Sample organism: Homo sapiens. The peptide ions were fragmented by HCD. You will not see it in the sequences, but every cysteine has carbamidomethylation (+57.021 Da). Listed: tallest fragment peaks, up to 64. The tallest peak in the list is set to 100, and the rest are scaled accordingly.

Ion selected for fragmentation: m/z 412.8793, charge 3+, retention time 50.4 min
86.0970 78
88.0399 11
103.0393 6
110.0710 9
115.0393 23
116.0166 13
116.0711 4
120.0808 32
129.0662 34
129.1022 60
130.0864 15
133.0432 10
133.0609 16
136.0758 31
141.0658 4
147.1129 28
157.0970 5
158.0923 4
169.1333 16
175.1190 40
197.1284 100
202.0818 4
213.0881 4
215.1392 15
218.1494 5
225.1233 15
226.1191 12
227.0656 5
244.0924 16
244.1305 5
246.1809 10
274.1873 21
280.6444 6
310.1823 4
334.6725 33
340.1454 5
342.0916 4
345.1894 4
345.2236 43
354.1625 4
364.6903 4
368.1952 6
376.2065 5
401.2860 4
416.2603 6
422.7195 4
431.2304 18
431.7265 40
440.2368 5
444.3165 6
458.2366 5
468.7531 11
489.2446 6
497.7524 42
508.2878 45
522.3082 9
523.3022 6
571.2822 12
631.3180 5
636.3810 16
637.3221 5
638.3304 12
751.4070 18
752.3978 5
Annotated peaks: 175.12 y1, 274.19 y2, 345.22 y3, 508.29 y4, 636.38 y5, 751.41 y6, 376.21 y6^2, 440.24 y7^2, 497.75 y8^2, 158.09 y1-NH3, 310.18 y5-NH3^2, 431.23 y7-H2O^2, 431.73 y7-NH3^2, 225.12 b2-H2O, 340.15 b3-H2O, 215.14 a2, 244.09 int. DQ, 244.13 int. DK, 86.10 L/I immonium, 88.04 D immonium, 136.08 Y immonium
Rank 1: EIDQDKYAVR
Probability correct: 99%
Other possibilities: n/a
Mods: none
Theoretical neutral mass: 1235.6146 Da
Precursor mass error: +1.2 ppm
From protein: Filamin-A (FLNA, P21333)
Position in protein: 2382-2391
Species: Homo sapiens
Measured neutral mass: 1235.616 Da
Residues the ladder does not order: E1-I2